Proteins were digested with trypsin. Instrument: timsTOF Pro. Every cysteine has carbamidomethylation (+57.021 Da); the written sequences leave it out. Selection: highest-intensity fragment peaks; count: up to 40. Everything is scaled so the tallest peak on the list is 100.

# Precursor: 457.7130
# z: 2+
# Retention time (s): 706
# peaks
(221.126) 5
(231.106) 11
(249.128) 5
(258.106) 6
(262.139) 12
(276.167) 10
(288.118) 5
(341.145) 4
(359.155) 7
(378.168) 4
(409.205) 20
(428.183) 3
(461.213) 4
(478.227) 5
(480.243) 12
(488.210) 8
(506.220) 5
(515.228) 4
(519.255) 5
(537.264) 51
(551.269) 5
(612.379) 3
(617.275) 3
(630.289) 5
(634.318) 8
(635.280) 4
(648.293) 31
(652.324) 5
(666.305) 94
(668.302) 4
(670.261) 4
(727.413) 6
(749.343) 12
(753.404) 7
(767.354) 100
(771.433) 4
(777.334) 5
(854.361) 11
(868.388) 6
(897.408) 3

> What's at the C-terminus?
Aspartate (D)

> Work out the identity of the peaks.
m/z 221.126: a2
m/z 258.106: internal EGA
m/z 262.139: y2
m/z 276.167: internal FK
m/z 288.118: internal TEG
m/z 359.155: internal TEGA
m/z 378.168: b3
m/z 409.205: y3
m/z 478.227: a5
m/z 480.243: y4
m/z 488.210: b5-H2O
m/z 506.220: b5
m/z 519.255: y5-H2O
m/z 537.264: y5
m/z 635.280: b6-H2O
m/z 648.293: y6-H2O
m/z 666.305: y6
m/z 749.343: y7-H2O
m/z 767.354: y7

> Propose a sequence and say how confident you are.
FTEGAFKD, 0.99

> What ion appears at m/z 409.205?
m/z 409.205 is due to y3, that is, the last 3 residues (FKD), charge 1+.